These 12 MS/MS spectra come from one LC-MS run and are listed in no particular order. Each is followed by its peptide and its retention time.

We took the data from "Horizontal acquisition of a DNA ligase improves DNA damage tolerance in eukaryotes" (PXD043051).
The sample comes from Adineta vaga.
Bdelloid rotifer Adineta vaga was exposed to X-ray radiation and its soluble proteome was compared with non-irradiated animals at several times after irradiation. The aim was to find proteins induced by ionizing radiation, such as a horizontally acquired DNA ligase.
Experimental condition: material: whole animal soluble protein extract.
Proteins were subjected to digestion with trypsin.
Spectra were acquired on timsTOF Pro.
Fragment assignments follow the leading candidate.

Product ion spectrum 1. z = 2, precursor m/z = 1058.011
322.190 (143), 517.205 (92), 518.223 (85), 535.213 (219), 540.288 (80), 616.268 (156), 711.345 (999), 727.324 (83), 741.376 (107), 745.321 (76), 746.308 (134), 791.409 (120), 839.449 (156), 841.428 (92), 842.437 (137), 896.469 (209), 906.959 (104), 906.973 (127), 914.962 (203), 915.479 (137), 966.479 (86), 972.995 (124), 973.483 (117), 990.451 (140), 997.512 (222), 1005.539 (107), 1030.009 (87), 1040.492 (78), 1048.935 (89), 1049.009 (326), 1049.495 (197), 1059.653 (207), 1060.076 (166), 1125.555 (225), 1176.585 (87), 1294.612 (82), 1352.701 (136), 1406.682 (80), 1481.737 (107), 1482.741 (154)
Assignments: [(322.190, "y2"), (517.205, "b5-H2O"), (535.213, "b5"), (711.345, "y5"), (745.321, "b7-H2O"), (746.308, "b7-NH3"), (839.449, "y6"), (841.428, "y14^2+"), (896.469, "y7"), (914.962, "y15^2+"), (990.451, "b9"), (997.512, "y8"), (1049.009, "precursor-H2O^2+"), (1049.495, "precursor-NH3^2+"), (1125.555, "y9"), (1352.701, "y11")]
Match: GNDFTIDNLQTGKPYEFR, secure, 99%
Elution time: 55.4 minutes

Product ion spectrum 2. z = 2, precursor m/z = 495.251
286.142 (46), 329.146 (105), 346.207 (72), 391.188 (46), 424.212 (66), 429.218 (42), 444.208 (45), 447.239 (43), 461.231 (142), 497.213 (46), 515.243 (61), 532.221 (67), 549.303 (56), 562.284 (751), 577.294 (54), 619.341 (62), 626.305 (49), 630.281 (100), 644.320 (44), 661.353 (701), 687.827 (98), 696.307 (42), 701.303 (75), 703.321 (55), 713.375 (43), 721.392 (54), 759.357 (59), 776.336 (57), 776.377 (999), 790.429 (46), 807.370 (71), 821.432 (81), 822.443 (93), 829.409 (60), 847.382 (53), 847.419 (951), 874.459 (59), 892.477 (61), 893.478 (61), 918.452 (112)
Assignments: [(286.142, "internal ADV"), (329.146, "b4"), (346.207, "y3"), (424.212, "y8^2+"), (444.208, "y4-NH3"), (461.231, "y4"), (562.284, "y5"), (644.320, "y6-NH3"), (661.353, "y6"), (759.357, "y7-NH3"), (776.377, "y7"), (829.409, "y8-H2O"), (847.419, "y8"), (918.452, "y9")]
Match: AAADVTDQAK, secure, 99%
Elution time: 7.8 minutes

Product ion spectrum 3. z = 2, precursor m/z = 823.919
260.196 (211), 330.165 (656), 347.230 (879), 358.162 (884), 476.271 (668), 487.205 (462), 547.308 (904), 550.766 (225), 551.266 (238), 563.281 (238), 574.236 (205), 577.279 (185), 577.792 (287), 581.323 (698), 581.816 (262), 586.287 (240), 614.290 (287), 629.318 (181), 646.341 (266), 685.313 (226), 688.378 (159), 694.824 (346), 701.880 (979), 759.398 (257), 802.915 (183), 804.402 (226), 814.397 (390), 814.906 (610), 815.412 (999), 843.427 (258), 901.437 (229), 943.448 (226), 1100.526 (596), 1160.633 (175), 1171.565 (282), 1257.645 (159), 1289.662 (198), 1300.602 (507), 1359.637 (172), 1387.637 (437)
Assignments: [(260.196, "y2"), (330.165, "a3"), (347.230, "y3"), (358.162, "b3"), (476.271, "y4"), (487.205, "b4"), (547.308, "y5"), (550.766, "b9^2+"), (551.266, "b9^2+ isotope"), (574.236, "b5"), (577.279, "b10-H2O^2+"), (586.287, "b10^2+"), (685.313, "b12-H2O^2+"), (701.880, "y12^2+"), (759.398, "y13^2+"), (804.402, "y7"), (814.906, "precursor-H2O^2+"), (815.412, "precursor-NH3^2+"), (843.427, "b7"), (1100.526, "b9"), (1160.633, "y10"), (1171.565, "b10"), (1289.662, "y11"), (1300.602, "b11"), (1359.637, "a12"), (1387.637, "b12")]
Match: [Acetyl]-SDIESLRQEAESLK, secure, 99%
Elution time: 64.6 minutes

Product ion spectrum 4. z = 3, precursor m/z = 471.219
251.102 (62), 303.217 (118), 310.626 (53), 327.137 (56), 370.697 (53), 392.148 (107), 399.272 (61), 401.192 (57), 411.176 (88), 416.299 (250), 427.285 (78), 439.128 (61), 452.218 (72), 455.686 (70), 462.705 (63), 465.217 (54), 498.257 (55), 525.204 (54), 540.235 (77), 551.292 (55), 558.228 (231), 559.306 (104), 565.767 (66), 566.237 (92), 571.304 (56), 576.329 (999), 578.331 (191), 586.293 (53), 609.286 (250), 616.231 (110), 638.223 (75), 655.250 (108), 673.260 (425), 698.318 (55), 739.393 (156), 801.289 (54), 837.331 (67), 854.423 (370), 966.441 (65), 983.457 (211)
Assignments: [(303.217, "y2"), (392.148, "internal FED"), (399.272, "y3-NH3"), (411.176, "b4-H2O"), (416.299, "y3"), (439.128, "internal DYC[Carbamidomethyl]"), (465.217, "precursor-H2O^3+"), (558.228, "b5"), (559.306, "y4-NH3"), (565.767, "y8^2+"), (576.329, "y4"), (609.286, "y9^2+"), (655.250, "b6-H2O"), (673.260, "b6"), (739.393, "y5"), (854.423, "y6"), (966.441, "y7-NH3"), (983.457, "y7")]
Match: GHSFEDYC[Carbamidomethyl]LKR, secure, 99%
Elution time: 21.1 minutes

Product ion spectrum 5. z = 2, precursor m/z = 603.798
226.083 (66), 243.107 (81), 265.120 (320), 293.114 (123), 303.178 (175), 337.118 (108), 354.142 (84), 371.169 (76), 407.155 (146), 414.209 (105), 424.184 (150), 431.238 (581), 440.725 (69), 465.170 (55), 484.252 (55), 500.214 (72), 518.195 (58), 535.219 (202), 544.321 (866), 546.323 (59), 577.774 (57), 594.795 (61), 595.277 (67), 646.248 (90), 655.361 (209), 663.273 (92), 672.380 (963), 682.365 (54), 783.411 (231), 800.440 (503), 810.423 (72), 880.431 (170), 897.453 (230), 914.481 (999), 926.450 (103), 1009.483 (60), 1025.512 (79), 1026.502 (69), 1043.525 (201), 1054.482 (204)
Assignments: [(243.107, "internal NQ"), (265.120, "a2"), (293.114, "b2"), (303.178, "y2"), (371.169, "internal NQQ"), (407.155, "b3"), (414.209, "y3-NH3"), (431.238, "y3"), (484.252, "internal NQQL"), (500.214, "internal ENQQ"), (535.219, "b4"), (544.321, "y4"), (594.795, "precursor-H2O^2+"), (646.248, "b5-NH3"), (663.273, "b5"), (672.380, "y5"), (783.411, "y6-NH3"), (800.440, "y6"), (897.453, "y7-NH3"), (914.481, "y7"), (1025.512, "y8-H2O"), (1026.502, "y8-NH3"), (1043.525, "y8")]
Match: YENQQLQQR, secure, 99%
Elution time: 9.1 minutes

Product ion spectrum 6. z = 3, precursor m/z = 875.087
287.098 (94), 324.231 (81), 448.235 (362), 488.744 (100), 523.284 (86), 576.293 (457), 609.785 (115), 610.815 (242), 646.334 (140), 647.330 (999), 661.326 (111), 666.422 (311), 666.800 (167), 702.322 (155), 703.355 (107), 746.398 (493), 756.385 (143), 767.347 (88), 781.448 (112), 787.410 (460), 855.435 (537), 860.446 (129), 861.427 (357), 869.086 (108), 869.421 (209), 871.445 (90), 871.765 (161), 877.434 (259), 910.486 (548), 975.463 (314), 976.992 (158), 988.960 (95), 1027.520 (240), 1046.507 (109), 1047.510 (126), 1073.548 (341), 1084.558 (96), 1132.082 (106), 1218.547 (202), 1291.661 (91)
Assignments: [(287.098, "internal NGD"), (324.231, "internal PLI"), (448.235, "y3"), (576.293, "y4"), (609.785, "y11^2+"), (610.815, "b10^2+"), (646.334, "b11^2+"), (647.330, "y5"), (666.422, "b6"), (666.800, "y12^2+"), (702.322, "y13^2+"), (703.355, "b12^2+"), (746.398, "y6"), (767.347, "y14-NH3^2+"), (781.448, "b7"), (861.427, "y7"), (869.086, "precursor-H2O^3+"), (869.421, "precursor-NH3^3+"), (910.486, "b8"), (975.463, "y8"), (988.960, "b18^2+"), (1046.507, "y9"), (1047.510, "y9 isotope"), (1073.548, "b9"), (1218.547, "y11"), (1291.661, "b11")]
Match: DVKPLIDEYFANGDANDVAQC[Carbamidomethyl]LR, secure, 99%
Elution time: 78.3 minutes

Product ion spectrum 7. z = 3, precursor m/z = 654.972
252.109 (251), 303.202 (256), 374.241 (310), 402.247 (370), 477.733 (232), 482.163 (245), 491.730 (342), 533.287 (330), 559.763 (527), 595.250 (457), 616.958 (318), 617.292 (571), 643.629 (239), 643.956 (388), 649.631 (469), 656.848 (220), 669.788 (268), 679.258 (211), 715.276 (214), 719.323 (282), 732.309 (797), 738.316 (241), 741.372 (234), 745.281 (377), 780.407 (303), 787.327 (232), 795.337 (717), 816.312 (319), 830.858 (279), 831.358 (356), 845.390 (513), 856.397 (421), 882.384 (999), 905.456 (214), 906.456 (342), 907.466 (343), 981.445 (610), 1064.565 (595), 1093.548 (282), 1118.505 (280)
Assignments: [(252.109, "b2"), (303.202, "y3"), (374.241, "y4"), (482.163, "b4"), (491.730, "b8^2+"), (559.763, "y10^2+"), (595.250, "b5"), (616.958, "y16^3+"), (617.292, "y16^3+ isotope"), (715.276, "b6-NH3"), (719.323, "y7"), (732.309, "b6"), (741.372, "y13^2+"), (795.337, "b13^2+"), (830.858, "b14^2+"), (831.358, "b14^2+ isotope"), (845.390, "b7"), (856.397, "y15^2+"), (882.384, "y8"), (981.445, "y9"), (1118.505, "y10")]
Match: NHDDLHLHVYDDDAVGK, secure, 99%
Elution time: 32.9 minutes

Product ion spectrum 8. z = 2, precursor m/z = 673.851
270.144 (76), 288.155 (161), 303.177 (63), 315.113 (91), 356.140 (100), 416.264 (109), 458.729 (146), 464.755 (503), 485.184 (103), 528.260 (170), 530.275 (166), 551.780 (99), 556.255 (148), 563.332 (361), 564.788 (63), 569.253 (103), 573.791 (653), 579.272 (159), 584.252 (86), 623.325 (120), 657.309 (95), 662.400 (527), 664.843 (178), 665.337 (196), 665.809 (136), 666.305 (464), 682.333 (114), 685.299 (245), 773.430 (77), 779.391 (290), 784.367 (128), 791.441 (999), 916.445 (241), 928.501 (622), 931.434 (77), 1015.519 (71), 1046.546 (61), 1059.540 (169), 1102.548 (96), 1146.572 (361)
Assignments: [(270.144, "b3-H2O"), (288.155, "b3"), (303.177, "y2"), (356.140, "internal SMH"), (416.264, "y3"), (464.755, "y7^2+"), (485.184, "internal SMHE"), (528.260, "a5"), (530.275, "y8^2+"), (556.255, "b5"), (563.332, "y4"), (564.788, "y9-H2O^2+"), (573.791, "y9^2+"), (623.325, "y10^2+"), (657.309, "a6"), (662.400, "y5"), (664.843, "precursor-H2O^2+"), (665.337, "precursor-NH3^2+"), (685.299, "b6"), (773.430, "y6-H2O"), (784.367, "b7"), (791.441, "y6"), (928.501, "y7"), (931.434, "b8"), (1059.540, "y8"), (1146.572, "y9")]
Match: TVSMHEVFLQR, secure, 99%
Likely also present: NMSVHLSPC[Carbamidomethyl]FR (2+, m/z 674.32): b5 569.253, y4 579.272, y5 666.305, b6 682.333, y6 779.391, y7 916.445, y8 1015.519, y9 1102.548
Elution time: 38.2 minutes

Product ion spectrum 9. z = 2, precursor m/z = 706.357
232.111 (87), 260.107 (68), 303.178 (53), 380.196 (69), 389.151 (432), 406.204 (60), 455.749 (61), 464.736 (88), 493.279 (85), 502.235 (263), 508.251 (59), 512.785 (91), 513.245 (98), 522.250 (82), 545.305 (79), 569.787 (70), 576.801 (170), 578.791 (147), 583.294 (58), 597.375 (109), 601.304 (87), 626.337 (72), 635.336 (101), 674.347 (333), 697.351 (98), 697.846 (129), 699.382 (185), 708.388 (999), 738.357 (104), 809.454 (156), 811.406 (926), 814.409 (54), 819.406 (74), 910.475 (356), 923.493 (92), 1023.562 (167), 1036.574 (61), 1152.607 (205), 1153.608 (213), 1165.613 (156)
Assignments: [(232.111, "a2"), (260.107, "b2"), (303.178, "y2"), (389.151, "b3"), (406.204, "y6^2+"), (455.749, "y7^2+"), (502.235, "b4"), (545.305, "y4"), (576.801, "y9^2+"), (583.294, "b5-H2O"), (601.304, "b5"), (626.337, "y10^2+"), (674.347, "y5"), (697.351, "precursor-H2O^2+"), (697.846, "precursor-NH3^2+"), (738.357, "b6"), (811.406, "y6"), (910.475, "y7"), (1023.562, "y8"), (1152.607, "y9"), (1153.608, "y9 isotope")]
Match: C[Carbamidomethyl]VELVHEELQR, secure, 99%
Elution time: 32.2 minutes

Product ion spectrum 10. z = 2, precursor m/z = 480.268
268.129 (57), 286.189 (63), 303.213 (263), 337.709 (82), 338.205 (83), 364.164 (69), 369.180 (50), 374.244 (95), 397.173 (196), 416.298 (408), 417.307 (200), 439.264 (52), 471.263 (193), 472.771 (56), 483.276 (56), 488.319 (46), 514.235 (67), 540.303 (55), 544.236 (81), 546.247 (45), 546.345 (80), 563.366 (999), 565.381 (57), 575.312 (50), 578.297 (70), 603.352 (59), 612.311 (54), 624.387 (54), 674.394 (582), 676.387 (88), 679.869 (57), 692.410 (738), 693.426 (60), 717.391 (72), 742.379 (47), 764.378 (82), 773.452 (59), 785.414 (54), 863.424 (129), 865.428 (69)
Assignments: [(268.129, "b3"), (286.189, "y2-NH3"), (303.213, "y2"), (369.180, "a4"), (397.173, "b4"), (416.298, "y3"), (471.263, "precursor-H2O^2+"), (544.236, "b5"), (546.345, "y4-NH3"), (563.366, "y4"), (674.394, "y5-H2O"), (692.410, "y5"), (785.414, "b7")]
Match: [Gln->pyro-Glu]-QGVEFLKR, secure, 98%
Elution time: 40.4 minutes

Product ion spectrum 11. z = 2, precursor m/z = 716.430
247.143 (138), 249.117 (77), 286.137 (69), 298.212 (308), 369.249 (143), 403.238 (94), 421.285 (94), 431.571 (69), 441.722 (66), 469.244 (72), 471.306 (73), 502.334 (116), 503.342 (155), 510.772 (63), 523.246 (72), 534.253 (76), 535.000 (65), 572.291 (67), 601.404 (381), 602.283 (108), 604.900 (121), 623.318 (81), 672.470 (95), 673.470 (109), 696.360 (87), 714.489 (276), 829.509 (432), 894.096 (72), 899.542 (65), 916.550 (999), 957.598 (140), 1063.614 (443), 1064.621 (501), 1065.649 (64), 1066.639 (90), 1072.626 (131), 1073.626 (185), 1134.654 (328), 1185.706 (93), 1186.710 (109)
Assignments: [(298.212, "b3"), (369.249, "b4"), (502.334, "y4"), (601.404, "y5"), (714.489, "y6"), (829.509, "y7"), (916.550, "y8"), (1063.614, "y9"), (1064.621, "y9 isotope"), (1134.654, "y10")]
Match: LALAFSDLVTLLR, secure, 99%
Elution time: 96.6 minutes

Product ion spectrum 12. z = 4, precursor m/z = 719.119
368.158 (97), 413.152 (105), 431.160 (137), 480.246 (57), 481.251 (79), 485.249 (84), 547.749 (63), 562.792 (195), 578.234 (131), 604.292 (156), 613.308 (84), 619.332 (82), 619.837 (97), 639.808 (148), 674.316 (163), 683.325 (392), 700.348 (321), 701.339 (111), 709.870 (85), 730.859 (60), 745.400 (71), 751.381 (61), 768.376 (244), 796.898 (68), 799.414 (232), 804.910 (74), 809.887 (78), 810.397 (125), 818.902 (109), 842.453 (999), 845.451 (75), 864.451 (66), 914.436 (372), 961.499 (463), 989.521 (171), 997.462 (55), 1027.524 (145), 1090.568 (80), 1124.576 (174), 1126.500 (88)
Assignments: [(485.249, "y3"), (547.749, "b9^2+"), (562.792, "y9^2+"), (604.292, "b10^2+"), (613.308, "y4"), (619.332, "y10^2+"), (619.837, "y10^2+ isotope"), (639.808, "b11^2+"), (674.316, "b12-H2O^2+"), (683.325, "b12^2+"), (700.348, "y5"), (730.859, "b13-H2O^2+"), (768.376, "b14^2+"), (799.414, "y6"), (809.887, "b15-H2O^2+"), (810.397, "b15-NH3^2+"), (818.902, "b15^2+"), (914.436, "y7"), (1027.524, "y8"), (1124.576, "y9")]
Match: AVHEEERNELASLGTLPIDVSQFYR, secure, 99%
Elution time: 80.5 minutes